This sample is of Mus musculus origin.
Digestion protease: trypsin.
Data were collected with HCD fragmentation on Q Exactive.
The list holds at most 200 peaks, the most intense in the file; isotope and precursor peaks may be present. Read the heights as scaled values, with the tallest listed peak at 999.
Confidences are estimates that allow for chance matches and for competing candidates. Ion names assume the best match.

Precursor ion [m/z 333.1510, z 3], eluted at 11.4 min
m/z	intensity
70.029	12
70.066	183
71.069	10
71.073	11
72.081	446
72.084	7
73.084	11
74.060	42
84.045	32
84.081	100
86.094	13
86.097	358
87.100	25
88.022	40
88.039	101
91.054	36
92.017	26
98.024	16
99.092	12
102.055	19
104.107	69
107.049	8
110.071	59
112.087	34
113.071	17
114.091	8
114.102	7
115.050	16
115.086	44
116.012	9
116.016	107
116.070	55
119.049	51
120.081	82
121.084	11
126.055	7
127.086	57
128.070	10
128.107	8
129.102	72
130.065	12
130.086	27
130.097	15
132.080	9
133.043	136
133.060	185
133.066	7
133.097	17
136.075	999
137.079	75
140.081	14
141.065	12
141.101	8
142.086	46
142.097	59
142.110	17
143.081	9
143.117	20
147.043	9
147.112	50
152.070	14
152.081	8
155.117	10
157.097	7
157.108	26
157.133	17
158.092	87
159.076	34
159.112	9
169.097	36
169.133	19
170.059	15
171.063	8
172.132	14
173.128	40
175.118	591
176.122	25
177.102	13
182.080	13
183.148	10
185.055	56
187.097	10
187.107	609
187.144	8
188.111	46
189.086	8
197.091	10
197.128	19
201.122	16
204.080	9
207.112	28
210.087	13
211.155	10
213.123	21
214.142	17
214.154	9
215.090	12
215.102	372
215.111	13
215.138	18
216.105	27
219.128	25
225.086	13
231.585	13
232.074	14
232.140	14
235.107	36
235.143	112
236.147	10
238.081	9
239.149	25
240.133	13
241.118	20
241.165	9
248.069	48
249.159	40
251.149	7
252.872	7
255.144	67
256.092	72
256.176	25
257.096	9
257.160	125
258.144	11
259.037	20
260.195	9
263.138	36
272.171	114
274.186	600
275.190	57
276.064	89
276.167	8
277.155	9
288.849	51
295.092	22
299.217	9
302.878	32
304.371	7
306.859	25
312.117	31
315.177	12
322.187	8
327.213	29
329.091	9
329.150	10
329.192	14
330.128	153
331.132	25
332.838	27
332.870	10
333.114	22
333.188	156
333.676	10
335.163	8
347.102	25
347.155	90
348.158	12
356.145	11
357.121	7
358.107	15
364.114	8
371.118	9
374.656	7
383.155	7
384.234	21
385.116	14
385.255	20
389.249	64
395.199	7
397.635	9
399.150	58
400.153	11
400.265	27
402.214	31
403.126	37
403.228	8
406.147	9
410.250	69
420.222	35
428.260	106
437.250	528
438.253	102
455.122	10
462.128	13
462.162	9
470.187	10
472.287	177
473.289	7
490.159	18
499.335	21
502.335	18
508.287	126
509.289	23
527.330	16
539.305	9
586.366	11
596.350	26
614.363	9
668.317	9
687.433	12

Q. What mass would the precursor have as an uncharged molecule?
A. 996.431 Da [(m/z − 1.00728) × 3].

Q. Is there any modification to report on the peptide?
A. Yes, as follows: carbamidomethylation on C4.

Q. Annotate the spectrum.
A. 72.081 (V immonium); 73.084 (V immonium isotope); 88.039 (a1); 112.087 (R-NH3 immonium); 133.043 (C(cam) immonium); 136.075 (Y immonium); 137.079 (Y immonium isotope); 157.108 (y1-H2O); 158.092 (y1-NH3); 175.118 (y1); 176.122 (y1 isotope); 187.107 (a2); 188.111 (a2 isotope); 197.091 (b2-H2O); 204.080 (internal-C(cam)A-CO); 207.112 (internal-AY-CO); 215.102 (b2); 216.105 (b2 isotope); 219.128 (y3²⁺); 232.074 (internal-C(cam)A); 235.107 (internal-AY); 235.143 (internal-YV-CO); 236.147 (internal-YV-CO isotope); 248.069 (internal-DC(cam)-CO); 256.176 (y2-H2O); 257.160 (y2-NH3); 263.138 (internal-YV); 274.186 (y2); 275.190 (y2 isotope); 276.064 (internal-DC(cam)); 312.117 (b3-H2O); 330.128 (b3); 331.132 (b3 isotope); 347.102 (internal-DC(cam)A); 420.222 (y3-NH3); 437.250 (y3); 438.253 (y3 isotope); 462.162 (a4); 490.159 (b4); 508.287 (y4); 509.289 (y4 isotope); 668.317 (y5)

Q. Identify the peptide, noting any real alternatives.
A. DVDC(cam)AYVR
Estimated confidence: 99%

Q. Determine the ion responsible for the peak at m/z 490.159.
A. Assignment for m/z 490.159: b4, i.e. the first 4 residues (DVDC), charge 1+.

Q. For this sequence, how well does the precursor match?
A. We calculate m/z 333.1518, so the error is -2.3 ppm.

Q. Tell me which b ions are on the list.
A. b2, b3 and b4.

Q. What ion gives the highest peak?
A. The identity of the m/z 136.075 peak is Y immonium: the immonium ion of tyrosine.